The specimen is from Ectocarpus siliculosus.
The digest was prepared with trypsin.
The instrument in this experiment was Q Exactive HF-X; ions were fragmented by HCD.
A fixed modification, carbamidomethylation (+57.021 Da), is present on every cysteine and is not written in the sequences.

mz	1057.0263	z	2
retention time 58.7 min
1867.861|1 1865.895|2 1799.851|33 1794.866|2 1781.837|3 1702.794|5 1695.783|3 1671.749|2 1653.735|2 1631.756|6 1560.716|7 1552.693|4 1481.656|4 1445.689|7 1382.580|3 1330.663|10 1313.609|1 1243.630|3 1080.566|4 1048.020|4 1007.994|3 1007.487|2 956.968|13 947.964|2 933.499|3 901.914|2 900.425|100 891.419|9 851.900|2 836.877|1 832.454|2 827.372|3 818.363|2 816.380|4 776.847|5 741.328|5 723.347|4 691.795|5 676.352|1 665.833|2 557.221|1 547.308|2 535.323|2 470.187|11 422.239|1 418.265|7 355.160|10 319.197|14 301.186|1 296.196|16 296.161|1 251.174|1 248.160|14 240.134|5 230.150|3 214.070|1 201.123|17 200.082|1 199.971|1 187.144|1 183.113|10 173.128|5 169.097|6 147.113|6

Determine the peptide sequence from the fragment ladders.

Converting the precursor at m/z 1057.0263 (2+) to neutral mass gives 2112.038 Da.

Take water plus a proton (19.018) as the start and read the y series from the C-terminus:
y1 147.113: +128.095 = K
y2 248.160: +101.047 = T
y3 319.197: +71.037 = A
y4 418.265: +99.068 = V
y5 547.308: +129.043 = E
y6 676.352: +129.044 = E
y7 832.454: +156.102 = R
y8 933.499: +101.045 = T
y9 1080.566: +147.067 = F
y10 1243.630: +163.064 = Y
y11 1330.663: +87.033 = S
y12 1445.689: +115.026 = D
y13 1560.716: +115.027 = D
y14 1631.756: +71.040 = A
y15 1702.794: +71.038 = A
y16 1799.851: +97.057 = P
From the end of the y ladder to the whole peptide (MH+): 313.19 = an unassigned stretch

b ladder, starting at 1.007 for a proton, read from the N-terminus:
b2 201.123: +200.116 = a gap consistent with L/I + S, or T + V
b? 1695.783: +1494.660 = an unassigned stretch
b? 1794.866: +99.083 = V
b? 1865.895: +71.029 = A
Remaining mass between the last b ion and MH+ - H2O: 229.14 = a gap consistent with K + T

Across the two ladders, b 201.123 to the complement of y 1799.851: 113.08 = L/I

The steps fix <gap 200.116>LPAADDSYFTREEVATK, where a mass stands for residues that they leave open. Read L as L or I.

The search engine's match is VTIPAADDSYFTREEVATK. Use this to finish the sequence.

200.116 = VT (calculated 200.116)
The peptide's calculated mass is 2112.038 Da.

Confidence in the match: very strong
Fragment ions:
900.425 y(16)++
1799.851 y(16)
201.123 b(2)
296.196 b(3)-H2O
248.160 y(2)
319.197 y(3)
956.968 y(17)++
470.187 int(PAADD)
183.113 b(2)-H2O
1330.663 y(11)
355.160 int(PAAD)
891.419 y(16)-H2O++
418.265 y(4)
1560.716 y(13)
1445.689 y(12)
1631.756 y(14)
147.113 y(1)
169.097 int(PA)
240.134 int(PAA)
1702.794 y(15)
173.128 a(2)
1080.566 y(9)
723.347 y(12)++
1048.020 parent-H2O++
816.380 y(14)++
933.499 y(8)
1695.783 b(15)
1007.994 y(18)++ 13C
1243.630 y(10)
230.150 y(2)-H2O
1781.837 y(16)-H2O
1865.895 b(17)
832.454 y(7)
547.308 y(5)
1794.866 b(16)
1007.487 y(18)++
665.833 y(11)++
851.900 y(15)++
535.323 b(6)-H2O
947.964 y(17)-H2O++
676.352 y(6)
557.221 int(PAADDS)
301.186 y(3)-H2O